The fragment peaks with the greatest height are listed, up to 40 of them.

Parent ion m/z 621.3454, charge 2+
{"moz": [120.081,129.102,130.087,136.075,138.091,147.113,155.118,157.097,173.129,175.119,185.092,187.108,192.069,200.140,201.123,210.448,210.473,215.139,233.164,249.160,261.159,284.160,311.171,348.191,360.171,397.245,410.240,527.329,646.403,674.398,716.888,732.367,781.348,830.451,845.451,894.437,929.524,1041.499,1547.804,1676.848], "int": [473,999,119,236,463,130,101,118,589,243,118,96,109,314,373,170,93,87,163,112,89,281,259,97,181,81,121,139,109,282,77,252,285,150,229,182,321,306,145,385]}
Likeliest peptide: SPVILGVSEGAGR [0.90]
PTMs: none | Chemical formula: C53H92N16O18 | Calculated monoisotopic mass: 1240.6776 Da | Bond coverage: 5 of 12 | Species: Bacillus subtilis | Observed mass: 1240.676 Da
What each peak is:
175.119 y1
732.367 y8
845.451 y9
185.092 b2
284.160 b3
397.245 b4
157.097 a2

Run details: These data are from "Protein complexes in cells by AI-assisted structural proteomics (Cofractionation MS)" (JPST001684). The specimen is from Bacillus subtilis subsp. subtilis str. 168. The proteins were cleaved with trypsin. Note that the instrument was Q Exactive.